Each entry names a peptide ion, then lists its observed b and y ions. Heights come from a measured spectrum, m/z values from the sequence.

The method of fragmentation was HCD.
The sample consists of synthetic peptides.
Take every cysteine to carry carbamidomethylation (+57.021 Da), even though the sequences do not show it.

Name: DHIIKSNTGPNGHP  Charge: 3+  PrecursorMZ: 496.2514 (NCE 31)
116.071   557 y1+, 253.093   1000 b2+, 261.127   87 y5++,
310.151   25 y3+, 366.177   420 b3+, 479.261   161 b4+,
504.746   112 y10++, 521.247   203 y5+, 561.289   112 y11++,
578.268   210 y6+, 589.302   70 b11++, 617.812   223 b12++,
617.831   223 y12++, 679.316   75 y7+, 686.342   77 b13++,
694.388   38 b6+, 880.391   98 y9+

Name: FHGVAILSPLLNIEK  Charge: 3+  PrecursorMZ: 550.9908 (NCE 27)
147.113   35 y1+, 276.155   26 y2+, 285.135   71 b2+,
308.687   6 y5++, 313.176   22 b6++, 342.156   21 b3+,
365.229   9 y6++, 369.719   51 b7++, 389.239   20 y3+,
413.235   112 b8++, 413.755   1000 y7++, 441.224   43 b4+,
457.271   249 y8++, 461.761   23 b9++, 503.282   96 y4+,
512.262   189 b5+, 518.303   6 b10++, 616.366   251 y5+,
625.346   706 b6+, 688.408   5 b13++, 729.451   179 y6+,
738.430   331 b7+, 825.462   165 b8+, 826.503   798 y7+,
913.535   279 y8+, 1026.619   31 y9+, 1035.599   12 b10+

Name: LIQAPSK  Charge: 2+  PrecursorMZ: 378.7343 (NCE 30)
147.113   106 y1+, 227.175   121 b2+, 234.145   115 y2+,
265.650   4 y5++, 322.192   22 y6++, 331.198   1000 y3+,
355.234   23 b3+, 402.235   304 y4+, 530.293   384 y5+,
643.377   204 y6+

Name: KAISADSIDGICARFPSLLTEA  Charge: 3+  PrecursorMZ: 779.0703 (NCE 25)
219.098   98 y2+, 320.145   203 y3+, 433.229   35 y4+,
471.293   14 b5+, 479.746   32 b10++, 536.288   41 b11++,
546.313   15 y5+, 586.320   29 b6+, 616.303   14 b12++,
633.345   17 y6+, 673.352   32 b7+, 689.363   1000 y12++,
729.872   99 b14++, 730.398   94 y7+, 786.436   27 b8+,
803.406   208 b15++, 851.933   18 b16++, 877.467   19 y8+,
895.449   177 b17++, 901.463   37 b9+, 951.991   535 b18++,
958.484   90 b10+, 1008.533   638 b19++, 1059.057   274 b20++,
1071.568   38 b11+, 1104.605   20 y10+

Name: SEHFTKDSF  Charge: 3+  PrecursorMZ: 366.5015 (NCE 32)
166.086   1000 y1+, 217.082   114 b2+, 253.118   204 y2+,
354.141   552 b3+, 423.193   153 b7++, 441.211   121 y7++,
496.240   345 y4+, 501.209   138 b4+, 597.288   292 y5+,
744.356   164 y6+

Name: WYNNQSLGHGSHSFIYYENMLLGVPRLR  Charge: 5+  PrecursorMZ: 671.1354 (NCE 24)
175.119   59 y1+, 350.150   156 b2+, 390.238   40 y10+++,
405.769   124 y7++, 462.311   234 y8++, 487.606   188 y12+++,
490.217   92 b13+++, 527.831   146 y9++, 539.239   272 b14+++,
541.961   129 y13+++, 576.934   206 b15+++, 579.655   61 y14+++,
584.853   592 y10++, 628.678   47 y15+++, 631.289   62 b16+++,
649.374   764 y11++, 730.906   921 y12++, 734.821   113 b13++,
751.393   818 y19+++, 797.079   85 y20+++, 808.355   165 b14++,
812.437   1000 y13++, 816.086   177 y21+++, 864.898   217 b15++,
868.979   295 y14++, 882.792   85 y23+++, 942.514   79 y15++,
946.429   152 b16++

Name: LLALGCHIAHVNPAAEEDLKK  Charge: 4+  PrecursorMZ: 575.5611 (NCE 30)
147.113   107 y1+, 194.650   10 y3++, 227.175   489 b2+,
275.208   61 y2+, 298.213   161 b3+, 372.196   18 y10+++,
381.206   14 y6++, 388.292   92 y3+, 416.724   84 y7++,
433.905   45 b12+++, 466.255   56 b13+++, 500.769   293 y9++,
503.319   45 y4+, 543.797   32 b10++, 557.791   82 y10++,
557.965   17 y15+++, 593.332   12 b11++, 607.325   74 y11++,
611.309   33 y16+++, 630.316   252 y17+++, 632.361   58 y5+,
650.353   137 b12++, 668.011   276 y18+++, 675.854   31 y12++,
691.690   1000 y19+++, 698.880   13 b13++, 711.373   55 y13++,
729.384   230 y20+++, 734.398   31 b14++, 761.404   89 y6+,
767.915   37 y14++, 769.917   21 b15++, 832.441   225 y7+,
834.438   33 b16++, 836.444   66 y15++, 903.478   49 y8+,
916.460   24 y16++, 944.970   112 y17++, 956.473   13 b18++,
1000.531   235 y9+, 1114.574   80 y10+, 1213.642   13 y11+

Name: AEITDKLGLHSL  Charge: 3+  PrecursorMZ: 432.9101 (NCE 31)
110.071   869 imm. H, 132.102   377 y1+, 201.087   1000 b2+,
219.134   480 y2+, 356.193   579 y3+, 492.280   763 y9++,
526.298   684 y5+, 639.382   517 y6+, 767.477   270 y7+,
882.504   337 y8+, 983.552   450 y9+

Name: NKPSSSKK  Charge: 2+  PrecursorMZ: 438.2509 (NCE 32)
147.113   119 y1+, 243.145   55 b2+, 275.208   29 y2+,
317.182   31 y6++, 362.240   21 y3+, 381.229   36 y7++,
449.272   37 y4+, 536.304   69 y5+, 601.294   8 b6+,
633.357   1000 y6+, 729.389   14 b7+, 761.452   39 y7+

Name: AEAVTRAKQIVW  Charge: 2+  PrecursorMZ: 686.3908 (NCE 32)
201.087   1000 b2+, 205.097   570 y1+, 272.124   738 b3+,
304.166   589 y2+, 371.193   121 b4+, 414.240   43 b8++,
417.250   18 y3+, 478.270   695 b9++, 534.812   674 b10++,
545.308   28 y4+, 550.832   28 y9++, 584.346   559 b11++,
586.351   128 y10++, 628.341   188 b6+, 650.872   45 y11++,
673.403   24 y5+, 699.378   170 b7+, 744.440   15 y6+,
827.473   646 b8+, 900.541   41 y7+, 955.532   502 b9+,
1001.589   189 y8+, 1068.616   534 b10+, 1100.657   85 y9+,
1167.684   175 b11+, 1171.695   137 y10+, 1300.737   14 y11+

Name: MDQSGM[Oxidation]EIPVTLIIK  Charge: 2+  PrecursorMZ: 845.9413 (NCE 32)
147.113   123 y1+, 247.075   115 b2+, 260.197   165 y2+,
373.281   131 y3+, 375.133   173 b3+, 462.165   69 b4+,
486.365   87 y4+, 519.187   21 b5+, 587.413   151 y5+,
666.222   27 b6+, 686.481   16 y6+, 722.908   12 y13++,
783.534   1000 y7+, 795.265   75 b7+, 896.618   172 y8+,
908.349   82 b8+, 1025.661   166 y9+, 1104.470   10 b10+,
1172.696   61 y10+, 1229.717   151 y11+, 1316.749   138 y12+,
1318.602   9 b12+